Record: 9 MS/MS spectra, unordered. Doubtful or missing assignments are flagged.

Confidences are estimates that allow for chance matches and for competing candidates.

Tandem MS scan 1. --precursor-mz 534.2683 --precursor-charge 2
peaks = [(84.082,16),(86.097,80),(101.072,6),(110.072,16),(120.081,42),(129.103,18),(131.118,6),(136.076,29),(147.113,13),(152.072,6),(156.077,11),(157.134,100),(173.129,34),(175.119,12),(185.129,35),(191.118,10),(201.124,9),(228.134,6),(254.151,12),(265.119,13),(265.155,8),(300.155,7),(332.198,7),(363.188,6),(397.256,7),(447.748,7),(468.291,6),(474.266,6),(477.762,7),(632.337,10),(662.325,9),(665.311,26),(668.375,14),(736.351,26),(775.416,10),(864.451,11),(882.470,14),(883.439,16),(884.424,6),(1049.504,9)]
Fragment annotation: y1 at 147.11, y3 at 363.19, y7 at 665.31, y8 at 736.35, b2 at 185.13, b3 at 332.20, y1-H2O at 129.10, a2 at 157.13, immonium K-NH3 at 84.08, immonium L/I at 86.10, immonium F at 120.08
Top candidate: ALFAGSSASEK 75%

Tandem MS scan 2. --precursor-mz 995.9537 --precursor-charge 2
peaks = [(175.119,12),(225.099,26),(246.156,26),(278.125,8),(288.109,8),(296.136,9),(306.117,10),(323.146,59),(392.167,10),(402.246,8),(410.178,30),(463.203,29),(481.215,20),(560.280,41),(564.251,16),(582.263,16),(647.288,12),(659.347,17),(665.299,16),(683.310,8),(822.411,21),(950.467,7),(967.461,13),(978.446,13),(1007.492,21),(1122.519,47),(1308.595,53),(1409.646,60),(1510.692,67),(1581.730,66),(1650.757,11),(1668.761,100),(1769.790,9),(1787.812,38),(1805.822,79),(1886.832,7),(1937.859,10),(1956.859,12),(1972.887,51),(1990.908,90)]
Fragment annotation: y1 at 175.12, y2 at 246.16, y6 at 560.28, y7 at 659.35, y8 at 822.41, y9 at 950.47, y10 at 1007.49, y11 at 1122.52, y12 at 1308.60, y13 at 1409.65, y14 at 1510.69, y15 at 1581.73, y16 at 1668.76, y17 at 1805.82, b3 at 323.15, b4 at 410.18, b5 at 481.22, b6 at 582.26, b7 at 683.31, y16-H2O at 1650.76, y17-H2O at 1787.81, b3-NH3 at 306.12, b4-H2O at 392.17, b5-H2O at 463.20, b6-H2O at 564.25, b7-H2O at 665.30, parent at 1990.91, int(HS) at 225.10, int(AHS-H2O) at 278.13, int(AHS) at 296.14
Top candidate: NAHSATTWS[+27.9949]GQYVGGAEAR 90%
Protein: Streptavidin (P22629)
Species: Streptomyces avidinii
Residues whose order the peaks leave open: N1-A2, G14-E17

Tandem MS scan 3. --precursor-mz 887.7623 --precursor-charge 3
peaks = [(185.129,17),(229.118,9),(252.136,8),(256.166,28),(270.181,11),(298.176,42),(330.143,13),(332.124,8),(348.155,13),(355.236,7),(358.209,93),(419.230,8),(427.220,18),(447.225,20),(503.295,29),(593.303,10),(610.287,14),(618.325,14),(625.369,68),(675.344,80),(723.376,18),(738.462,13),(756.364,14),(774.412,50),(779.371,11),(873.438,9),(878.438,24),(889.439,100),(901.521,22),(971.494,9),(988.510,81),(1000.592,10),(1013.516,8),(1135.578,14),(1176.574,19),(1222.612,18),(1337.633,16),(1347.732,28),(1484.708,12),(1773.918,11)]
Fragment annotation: y4 at 503.30, y5 at 618.33, y6 at 675.34, y7 at 774.41, y8 at 889.44, y9 at 988.51, y10 at 1135.58, y11 at 1222.61, y12 at 1337.63, y13 at 1484.71, b2 at 185.13, b3 at 256.17, b4 at 355.24, b11 at 1013.52, b12 at 1176.57, int(ID) at 229.12
Top candidate: AIAVGMGIDANYFDSFVDVGDNTLR picked at isotope +1 99%
Protein: Fe2OG dioxygenase domain-containing protein (SMACR_02180, A0A8S8ZYS7)
Species: Sordaria macrospora
Residues whose order the peaks leave open: A1-I2, G5-N11, N22-R25

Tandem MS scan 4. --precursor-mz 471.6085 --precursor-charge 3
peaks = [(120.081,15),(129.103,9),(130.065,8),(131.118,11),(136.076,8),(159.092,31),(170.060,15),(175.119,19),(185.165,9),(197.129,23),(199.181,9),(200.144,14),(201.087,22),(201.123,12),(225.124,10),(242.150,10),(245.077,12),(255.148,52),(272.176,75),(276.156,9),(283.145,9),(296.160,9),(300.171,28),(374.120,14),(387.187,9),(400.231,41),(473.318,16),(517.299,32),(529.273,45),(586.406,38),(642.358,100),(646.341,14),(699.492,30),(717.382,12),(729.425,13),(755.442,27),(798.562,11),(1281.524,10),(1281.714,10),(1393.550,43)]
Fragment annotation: y1 at 175.12, y3 at 473.32, y4 at 586.41, y5 at 699.49, y6 at 798.56, b2 at 242.15, y10-H2O at 1281.71, b2-NH3 at 225.12
Top candidate: LQDEEVILK[+57.0215]LR 75%

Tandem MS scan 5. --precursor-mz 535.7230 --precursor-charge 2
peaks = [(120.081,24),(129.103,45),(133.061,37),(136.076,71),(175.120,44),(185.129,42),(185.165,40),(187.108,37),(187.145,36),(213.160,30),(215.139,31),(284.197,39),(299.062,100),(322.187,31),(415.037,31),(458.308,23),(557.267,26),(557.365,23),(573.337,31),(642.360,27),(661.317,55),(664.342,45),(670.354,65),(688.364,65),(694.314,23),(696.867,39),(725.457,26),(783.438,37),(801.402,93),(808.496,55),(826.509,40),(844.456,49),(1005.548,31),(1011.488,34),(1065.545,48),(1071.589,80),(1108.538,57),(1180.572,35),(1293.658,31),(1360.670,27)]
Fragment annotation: y1 at 175.12, y2 at 322.19, y6 at 694.31, immonium F at 120.08
Top candidate: NMMAAS[+27.9949]DFR 35%

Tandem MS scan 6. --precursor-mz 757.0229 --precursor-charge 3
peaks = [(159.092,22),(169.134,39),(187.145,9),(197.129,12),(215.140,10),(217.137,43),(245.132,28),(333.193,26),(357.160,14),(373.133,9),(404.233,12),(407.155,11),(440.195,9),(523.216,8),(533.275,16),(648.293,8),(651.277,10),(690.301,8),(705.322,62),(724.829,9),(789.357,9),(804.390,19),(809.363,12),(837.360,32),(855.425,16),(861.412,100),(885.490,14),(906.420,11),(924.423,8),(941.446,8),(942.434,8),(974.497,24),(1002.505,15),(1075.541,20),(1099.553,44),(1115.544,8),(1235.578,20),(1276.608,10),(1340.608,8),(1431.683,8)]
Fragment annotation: y2 at 333.19, y3 at 404.23, y4 at 533.28, y5 at 648.29, y6 at 705.32, y7 at 804.39, y8 at 861.41, y9 at 974.50, y10 at 1075.54, y11 at 1235.58, y13 at 1431.68, b2 at 245.13, b6 at 651.28, b7 at 837.36, a2 at 217.14, a7 at 809.36, int(PV-CO) at 169.13, int(TL-CO) at 187.15, int(PV) at 197.13, int(TL) at 215.14, int(PVC[+57.0215]) at 357.16, int(GDEA) at 373.13, int(FGSD) at 407.16, immonium W at 159.09
Top candidate: IMFGSDWPVC[+57.0215]TLGVGDEAWK picked at isotope +1 99%
Protein: Amidohydrolase-related domain-containing protein (SMACR_03114, A0A8S9A0P8)
Species: Sordaria macrospora
Residues whose order the peaks leave open: I1-M2, F3-D6, P8-V9, W19-K20

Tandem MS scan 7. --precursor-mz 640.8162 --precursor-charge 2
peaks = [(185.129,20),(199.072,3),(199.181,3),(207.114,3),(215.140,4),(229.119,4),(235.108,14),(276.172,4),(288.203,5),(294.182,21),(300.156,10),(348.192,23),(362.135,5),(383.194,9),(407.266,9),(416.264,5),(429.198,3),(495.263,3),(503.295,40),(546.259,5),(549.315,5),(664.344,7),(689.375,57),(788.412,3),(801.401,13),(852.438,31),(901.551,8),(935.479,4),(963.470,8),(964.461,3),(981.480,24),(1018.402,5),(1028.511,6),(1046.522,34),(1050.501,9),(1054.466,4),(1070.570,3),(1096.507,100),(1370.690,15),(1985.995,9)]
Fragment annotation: y2 at 288.20, y3 at 416.26, y4 at 503.30, y5 at 689.38, y6 at 852.44, y7 at 981.48, y8 at 1096.51, b2 at 185.13, b3 at 300.16, b4 at 429.20, y7-H2O at 963.47, y7-NH3 at 964.46, int(LD) at 229.12
Top candidate: ALDT[+27.9949]YWSQLR 90%
Protein: Pyruvate carboxylase (SMACR_05967, A0A8S8ZUM7)
Species: Sordaria macrospora
Residues whose order the peaks leave open: A1-L2, L9-R10

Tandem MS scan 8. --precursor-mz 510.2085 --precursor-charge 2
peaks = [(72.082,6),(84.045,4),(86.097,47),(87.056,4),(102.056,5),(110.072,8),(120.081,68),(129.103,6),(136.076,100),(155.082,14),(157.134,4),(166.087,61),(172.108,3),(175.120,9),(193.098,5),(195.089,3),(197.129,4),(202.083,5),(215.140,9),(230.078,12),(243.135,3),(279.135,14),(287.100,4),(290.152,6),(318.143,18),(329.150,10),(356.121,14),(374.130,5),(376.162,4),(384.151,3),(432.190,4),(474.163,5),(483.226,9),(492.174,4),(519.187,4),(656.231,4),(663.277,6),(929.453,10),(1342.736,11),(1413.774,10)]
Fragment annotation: y1 at 166.09, y2 at 329.15, y4 at 483.23, b2 at 230.08, b3 at 287.10, b4 at 374.13, b4-H2O at 356.12, b5-H2O at 519.19, a1 at 87.06, a2 at 202.08, int(PG) at 155.08, int(YPG) at 318.14, immonium F at 120.08, immonium Y at 136.08
Top candidate: NDGSYPGYF 99%
Protein: Biotin carboxylase (SMACR_09567, A0A8S8ZG96)
Species: Sordaria macrospora
Termini: one end was not made by the enzyme
Residues whose order the peaks leave open: N1-D2, P6-G7

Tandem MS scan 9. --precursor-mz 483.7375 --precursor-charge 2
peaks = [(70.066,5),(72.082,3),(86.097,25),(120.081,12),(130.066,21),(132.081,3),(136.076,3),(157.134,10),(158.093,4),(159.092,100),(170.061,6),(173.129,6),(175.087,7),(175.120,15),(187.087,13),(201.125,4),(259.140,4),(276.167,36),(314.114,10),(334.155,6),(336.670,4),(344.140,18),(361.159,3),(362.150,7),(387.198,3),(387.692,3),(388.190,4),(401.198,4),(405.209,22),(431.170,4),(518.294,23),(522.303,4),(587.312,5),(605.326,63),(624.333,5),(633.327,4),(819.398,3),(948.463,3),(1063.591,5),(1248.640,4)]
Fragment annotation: y1 at 175.12, y2 at 276.17, y3 at 405.21, y4 at 518.29, y5 at 605.33, b2 at 362.15, y1-NH3 at 158.09, y2-NH3 at 259.14, y3-H2O at 387.20, y5-H2O at 587.31, y6-NH3²⁺ at 387.69, b2-H2O at 344.14, b3-H2O at 431.17, a2 at 334.16, int(SL-CO) at 173.13, int(SL) at 201.13, immonium L/I at 86.10, immonium F at 120.08, immonium W at 159.09
Top candidate: [+27.9949]-FWSLETR 65%

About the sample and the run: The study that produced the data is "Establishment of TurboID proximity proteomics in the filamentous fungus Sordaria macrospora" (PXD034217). Taxon: Sordaria macrospora. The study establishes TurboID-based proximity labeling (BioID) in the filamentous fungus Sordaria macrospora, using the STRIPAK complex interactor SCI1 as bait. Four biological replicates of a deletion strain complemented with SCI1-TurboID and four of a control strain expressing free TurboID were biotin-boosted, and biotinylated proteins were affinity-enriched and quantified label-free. The peptides result from digestion with trypsin. The peptides were measured on Q Exactive HF. Processing: isotope clusters collapsed and converted to charge 1; other peaks left as measured.